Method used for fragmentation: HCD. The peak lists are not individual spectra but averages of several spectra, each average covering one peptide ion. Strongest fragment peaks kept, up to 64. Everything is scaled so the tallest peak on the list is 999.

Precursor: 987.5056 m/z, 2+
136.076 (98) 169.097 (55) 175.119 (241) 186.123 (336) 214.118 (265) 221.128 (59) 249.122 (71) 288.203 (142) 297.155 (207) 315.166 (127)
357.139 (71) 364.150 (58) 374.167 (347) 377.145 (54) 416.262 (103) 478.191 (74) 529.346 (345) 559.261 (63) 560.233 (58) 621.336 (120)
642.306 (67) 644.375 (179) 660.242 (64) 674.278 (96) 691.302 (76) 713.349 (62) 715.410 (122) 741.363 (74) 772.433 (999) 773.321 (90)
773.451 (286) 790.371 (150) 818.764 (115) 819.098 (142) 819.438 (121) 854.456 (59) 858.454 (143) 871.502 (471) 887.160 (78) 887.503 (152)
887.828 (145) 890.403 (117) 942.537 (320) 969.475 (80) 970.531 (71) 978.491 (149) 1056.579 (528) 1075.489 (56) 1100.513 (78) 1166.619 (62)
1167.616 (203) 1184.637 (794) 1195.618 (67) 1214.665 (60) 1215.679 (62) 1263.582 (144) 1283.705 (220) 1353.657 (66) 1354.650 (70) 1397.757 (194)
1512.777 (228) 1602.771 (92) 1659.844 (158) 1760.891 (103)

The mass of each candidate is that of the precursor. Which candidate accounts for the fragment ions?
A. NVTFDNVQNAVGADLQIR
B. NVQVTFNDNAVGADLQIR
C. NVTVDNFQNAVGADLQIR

Select A (NVTFDNVQNAVGADLQIR). b and y ions that find a matching peak: 20 for A, 12 for B and 16 for C.

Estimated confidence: very high
What each peak is:
772.433: y7
1184.637: y11
1056.579: y10
871.502: y8
529.346: y4
186.123: a2
942.537: y9
214.118: b2
175.119: y1
1512.777: y14
1283.705: y12
297.155: b3-H2O
1167.616: y11-NH3
1397.757: y13
644.375: y5
1659.844: y15
790.371: b7
978.491: prec-H2O^2+
288.203: y2
315.166: b3
715.410: y6
416.262: y3
1760.891: y16
674.278: b6-NH3
691.302: b6
478.191: int. TFDN
249.122: int. TF
1166.619: y11-H2O
221.128: int. TF-CO
560.233: b5-NH3
364.150: int. TFD
377.145: int. FDN